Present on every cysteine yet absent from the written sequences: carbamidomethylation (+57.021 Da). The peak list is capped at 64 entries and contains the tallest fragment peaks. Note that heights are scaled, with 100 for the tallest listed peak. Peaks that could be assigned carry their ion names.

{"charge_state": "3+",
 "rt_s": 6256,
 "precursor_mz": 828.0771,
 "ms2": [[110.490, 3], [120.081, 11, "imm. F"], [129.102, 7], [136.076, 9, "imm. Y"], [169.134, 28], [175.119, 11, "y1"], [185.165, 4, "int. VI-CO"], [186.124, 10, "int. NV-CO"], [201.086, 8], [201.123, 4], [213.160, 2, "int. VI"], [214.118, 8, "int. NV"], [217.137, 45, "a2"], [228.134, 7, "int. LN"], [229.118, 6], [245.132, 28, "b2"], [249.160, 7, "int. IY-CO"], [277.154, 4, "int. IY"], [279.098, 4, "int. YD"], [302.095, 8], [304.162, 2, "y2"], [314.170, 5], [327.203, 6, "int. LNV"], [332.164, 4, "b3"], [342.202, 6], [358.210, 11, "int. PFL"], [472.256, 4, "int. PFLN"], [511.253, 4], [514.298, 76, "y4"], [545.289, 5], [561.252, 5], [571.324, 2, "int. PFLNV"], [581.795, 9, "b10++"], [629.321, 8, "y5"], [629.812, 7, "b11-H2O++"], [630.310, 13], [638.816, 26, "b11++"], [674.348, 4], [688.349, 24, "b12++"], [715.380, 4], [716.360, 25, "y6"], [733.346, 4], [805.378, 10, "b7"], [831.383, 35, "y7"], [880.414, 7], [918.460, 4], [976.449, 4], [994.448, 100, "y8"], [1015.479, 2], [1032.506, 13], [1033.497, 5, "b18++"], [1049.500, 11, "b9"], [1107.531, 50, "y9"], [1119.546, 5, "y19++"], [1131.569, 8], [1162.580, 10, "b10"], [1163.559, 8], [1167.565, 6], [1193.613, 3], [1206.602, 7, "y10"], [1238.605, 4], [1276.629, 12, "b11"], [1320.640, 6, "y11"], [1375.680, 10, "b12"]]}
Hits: {"LMSETKDPFLNVIYDSDPLER": "99%"}
Precursor error: -0.1 ppm; Share of listed intensity explained: 78%; Backbone bonds with an ion: 15 of 20; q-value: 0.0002; Precursor neutral mass: 2481.209 Da; Residues the ladder does not order: L1-M2, E4-D7, P8-F9

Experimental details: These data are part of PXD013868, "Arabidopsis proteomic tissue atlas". The origin of the sample is Arabidopsis thaliana. Recorded for this sample: strain: Columbia-0; genotype: wild type. The protein sample was treated with trypsin for digestion. For these measurements the instrument was Q Exactive HF and fragmentation was done by HCD.